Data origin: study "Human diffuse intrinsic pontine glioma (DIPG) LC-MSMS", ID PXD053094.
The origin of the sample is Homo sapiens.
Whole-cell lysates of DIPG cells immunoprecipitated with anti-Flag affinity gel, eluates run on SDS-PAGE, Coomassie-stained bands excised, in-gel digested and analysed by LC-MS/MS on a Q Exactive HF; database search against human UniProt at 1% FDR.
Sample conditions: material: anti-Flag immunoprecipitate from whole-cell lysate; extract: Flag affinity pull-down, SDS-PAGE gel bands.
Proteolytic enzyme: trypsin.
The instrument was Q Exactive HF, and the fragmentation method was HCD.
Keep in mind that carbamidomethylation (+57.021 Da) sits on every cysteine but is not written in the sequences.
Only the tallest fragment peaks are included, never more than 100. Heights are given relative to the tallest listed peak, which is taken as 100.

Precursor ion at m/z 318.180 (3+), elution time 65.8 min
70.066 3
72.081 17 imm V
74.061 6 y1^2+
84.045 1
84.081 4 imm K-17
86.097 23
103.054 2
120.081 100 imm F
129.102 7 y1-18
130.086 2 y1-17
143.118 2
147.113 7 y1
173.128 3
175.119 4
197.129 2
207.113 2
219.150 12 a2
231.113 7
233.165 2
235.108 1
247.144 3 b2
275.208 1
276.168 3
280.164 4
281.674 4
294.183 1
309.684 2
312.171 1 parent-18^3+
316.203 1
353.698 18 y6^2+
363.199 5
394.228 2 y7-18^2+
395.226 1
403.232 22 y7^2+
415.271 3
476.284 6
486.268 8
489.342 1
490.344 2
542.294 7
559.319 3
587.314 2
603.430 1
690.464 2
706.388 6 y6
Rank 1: FVRTSTNK (likely, 80%)